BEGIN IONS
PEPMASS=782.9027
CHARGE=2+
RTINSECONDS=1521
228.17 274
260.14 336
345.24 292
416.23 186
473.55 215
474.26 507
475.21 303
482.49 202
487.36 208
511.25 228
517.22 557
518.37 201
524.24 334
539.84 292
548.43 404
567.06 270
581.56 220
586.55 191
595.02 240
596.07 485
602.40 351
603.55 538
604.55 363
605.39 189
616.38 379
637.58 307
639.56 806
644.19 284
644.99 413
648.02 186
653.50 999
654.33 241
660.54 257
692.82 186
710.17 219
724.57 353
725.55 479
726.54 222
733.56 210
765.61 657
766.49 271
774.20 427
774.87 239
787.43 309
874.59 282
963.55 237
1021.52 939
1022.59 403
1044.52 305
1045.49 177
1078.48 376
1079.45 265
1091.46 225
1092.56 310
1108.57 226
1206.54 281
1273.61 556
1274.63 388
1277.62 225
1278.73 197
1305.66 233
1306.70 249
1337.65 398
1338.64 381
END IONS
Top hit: DRSDKPYTDQVIK (confident, 99%)
Mods: none
Formula: C67H109N19O24
Precursor mass error: +1.0 ppm
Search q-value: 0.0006
Precursor neutral mass: 1563.791 Da
Ion assignments:
260.14  y2
474.26  b4
482.49  y8^2 or b8^2
487.36  y4
539.84  b9^2
595.02  y10-H2O^2 or b10-H2O^2
602.40  y5
653.50  b11^2
725.55  y12^2
774.20  parent-H2O^2
963.55  y8
1078.48  b9
1079.45  b9 13C
1206.54  b10
1277.62  a11
1305.66  b11

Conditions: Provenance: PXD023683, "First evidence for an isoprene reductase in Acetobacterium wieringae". Recorded for this sample: organism: enrichment culture (Acetobacterium wieringae and Comamonas sp.); material: cells; medium: H2/bicarbonate minimal medium; treatment: isoprene; time: 10 days. Protease for the digest: trypsin. Run on Orbitrap Fusion Lumos, fragmented with HCD. Low-resolution MS/MS; allow 0.5 m/z on fragment masses.